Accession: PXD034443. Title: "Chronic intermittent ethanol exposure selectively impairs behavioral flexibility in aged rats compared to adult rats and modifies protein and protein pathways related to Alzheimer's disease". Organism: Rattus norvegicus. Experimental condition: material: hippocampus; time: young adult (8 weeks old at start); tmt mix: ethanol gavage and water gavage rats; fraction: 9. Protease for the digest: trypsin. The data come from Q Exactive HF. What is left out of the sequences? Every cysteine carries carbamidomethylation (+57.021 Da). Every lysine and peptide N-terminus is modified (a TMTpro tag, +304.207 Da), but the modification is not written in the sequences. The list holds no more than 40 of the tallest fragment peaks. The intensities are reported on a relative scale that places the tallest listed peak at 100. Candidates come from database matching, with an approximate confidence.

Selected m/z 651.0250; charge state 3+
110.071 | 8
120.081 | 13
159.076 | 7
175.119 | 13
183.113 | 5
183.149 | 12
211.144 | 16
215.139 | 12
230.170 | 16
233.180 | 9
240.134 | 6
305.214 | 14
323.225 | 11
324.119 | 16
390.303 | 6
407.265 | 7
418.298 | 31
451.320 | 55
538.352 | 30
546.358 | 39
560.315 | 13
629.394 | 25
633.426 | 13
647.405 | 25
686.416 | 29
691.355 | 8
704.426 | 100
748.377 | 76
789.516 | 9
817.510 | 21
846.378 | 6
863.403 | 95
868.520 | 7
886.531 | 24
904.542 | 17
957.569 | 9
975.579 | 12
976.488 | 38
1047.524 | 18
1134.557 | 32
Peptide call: IQTGISAIDGMNSIAR (confidence 99%)
Precursor error: +0.1 ppm
Protein: V-type proton ATPase subunit B, brain isoform (Atp6v1b2, P62815)
Position in protein: 170-185
Species: Rattus norvegicus
Neutral mass: 1950.053 Da
Stretches of unproven order: N12-A15
Fragment ions: b4 704.43 | y8 863.40 | y7 748.38 | b2 546.36 | y9 976.49 | y11 1134.56 | b1 418.30 | b4-H2O 686.42 | b3 647.41 | b3-H2O 629.39 | b6-H2O 886.53 | b5 817.51 | y10 1047.52 | b6 904.54 | whole tag 305.21 | y1 175.12 | y5 560.32 | b7 975.58 | a5 789.52 | b7-H2O 957.57 | y6 691.36 | internal TG 159.08 | y8-NH3 846.38 | a1 390.30